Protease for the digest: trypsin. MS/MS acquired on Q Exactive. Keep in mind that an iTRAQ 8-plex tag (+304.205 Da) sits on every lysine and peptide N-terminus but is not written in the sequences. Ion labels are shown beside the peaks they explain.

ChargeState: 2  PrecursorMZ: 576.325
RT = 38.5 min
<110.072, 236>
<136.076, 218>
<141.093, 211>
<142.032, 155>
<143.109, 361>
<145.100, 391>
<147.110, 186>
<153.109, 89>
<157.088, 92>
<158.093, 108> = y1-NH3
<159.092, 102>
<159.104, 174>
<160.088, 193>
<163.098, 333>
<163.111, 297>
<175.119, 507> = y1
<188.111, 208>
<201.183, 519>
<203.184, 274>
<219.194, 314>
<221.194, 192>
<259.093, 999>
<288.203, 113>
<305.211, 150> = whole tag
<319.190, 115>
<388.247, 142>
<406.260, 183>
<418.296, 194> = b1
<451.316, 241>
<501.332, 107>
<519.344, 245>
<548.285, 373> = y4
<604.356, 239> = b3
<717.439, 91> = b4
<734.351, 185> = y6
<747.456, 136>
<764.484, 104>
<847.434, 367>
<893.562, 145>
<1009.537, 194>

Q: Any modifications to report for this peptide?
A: None.

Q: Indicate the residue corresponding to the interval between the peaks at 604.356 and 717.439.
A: A residue mass of 113.084, that of leucine or isoleucine (L/I), matches the observed gap of 113.083.

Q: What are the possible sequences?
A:
#1 LADLMER, highly likely

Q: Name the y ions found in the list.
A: y1, y4 and y6.

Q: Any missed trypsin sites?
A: There are none.

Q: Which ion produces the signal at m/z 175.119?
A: Ion y1 is the peak at m/z 175.119: the last residue (R), charge 1+.